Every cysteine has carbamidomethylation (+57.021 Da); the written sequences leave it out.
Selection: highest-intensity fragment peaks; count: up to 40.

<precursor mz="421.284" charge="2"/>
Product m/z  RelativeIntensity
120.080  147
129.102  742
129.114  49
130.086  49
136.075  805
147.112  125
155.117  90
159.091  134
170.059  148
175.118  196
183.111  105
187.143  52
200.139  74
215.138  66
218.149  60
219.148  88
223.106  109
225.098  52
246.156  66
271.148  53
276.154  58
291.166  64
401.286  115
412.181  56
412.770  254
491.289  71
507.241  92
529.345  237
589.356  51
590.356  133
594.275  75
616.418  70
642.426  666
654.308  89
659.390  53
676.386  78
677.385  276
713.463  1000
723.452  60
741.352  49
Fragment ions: immonium R 129.114; y1 175.118; b2-NH3 183.111; b2 200.139; y3 401.286; precursor-NH3(2+) 412.770; y4 529.345; y5 642.426; y6 713.463
ID: KALQILR (confidence 0.99)
PTMs: none; Monoisotopic mass: 840.5545 Da; Matched intensity: 40%; Bonds covered: 5 of 6; Protein: Large ribosomal subunit protein uL30 (rpl-7, O01802); Location: 103-109; Species: Caenorhabditis elegans; Precursor neutral mass: 840.553 Da

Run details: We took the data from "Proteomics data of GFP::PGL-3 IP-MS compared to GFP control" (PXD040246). organism=Caenorhabditis elegans. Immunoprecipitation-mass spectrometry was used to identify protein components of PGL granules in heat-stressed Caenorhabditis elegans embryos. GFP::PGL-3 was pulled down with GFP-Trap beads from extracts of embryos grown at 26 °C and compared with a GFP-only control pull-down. Conditions of this sample: material: embryos; treatment: heat stress (26 °C); extract: GFP-Trap immunoprecipitation. Digestion protease: trypsin. Instrument: Orbitrap Exploris 480 (fragmentation by HCD).